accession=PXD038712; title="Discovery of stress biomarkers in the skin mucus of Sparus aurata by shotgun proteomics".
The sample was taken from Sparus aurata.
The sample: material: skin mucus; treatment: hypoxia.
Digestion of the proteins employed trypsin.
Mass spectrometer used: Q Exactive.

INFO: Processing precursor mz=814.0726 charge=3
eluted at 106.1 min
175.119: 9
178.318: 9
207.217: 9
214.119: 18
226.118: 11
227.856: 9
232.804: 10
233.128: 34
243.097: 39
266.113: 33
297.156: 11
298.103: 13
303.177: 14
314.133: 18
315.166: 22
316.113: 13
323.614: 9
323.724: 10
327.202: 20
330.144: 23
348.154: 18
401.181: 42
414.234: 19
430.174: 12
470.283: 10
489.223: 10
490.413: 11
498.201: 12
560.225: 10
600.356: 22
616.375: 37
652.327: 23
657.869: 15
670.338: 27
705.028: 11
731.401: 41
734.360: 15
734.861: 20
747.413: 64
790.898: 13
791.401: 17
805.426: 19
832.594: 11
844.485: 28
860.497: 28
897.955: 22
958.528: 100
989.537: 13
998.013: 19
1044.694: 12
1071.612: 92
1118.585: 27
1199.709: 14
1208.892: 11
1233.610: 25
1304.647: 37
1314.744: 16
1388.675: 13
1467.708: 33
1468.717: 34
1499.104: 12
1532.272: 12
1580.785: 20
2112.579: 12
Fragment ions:
747.413	y6
860.497	y7 +I
989.537	y8 +E
1118.585	y9 +E
1233.610	y10 +D
1304.647	y11 +A
1467.708	y12 +Y
734.360	y12²⁺
1580.785	y13 +L
790.898	y13²⁺
266.113	b3-H2O
297.156	int. SIN-H2O
298.103	int. ADE-H2O
315.166	int. SIN
316.113	int. ADE
327.202	int. INV
330.144	int. PYS-H2O
348.154	int. PYS
414.234	int. SINV
734.861	y12²⁺ iso1
791.401	y13²⁺ iso1
1468.717	y12 iso1
Match: EGPYSINVLYADEEIPRSPYK 0.90
Modifications: none; Elemental formula: C111H166N26O36; Calculated mass: 2439.1958 Da; Intensity explained: 37%; Backbone bonds with an ion: 8 of 20; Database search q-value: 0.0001; Species: Sparus aurata; Residues whose order the peaks leave open: E1-V8, P16-K21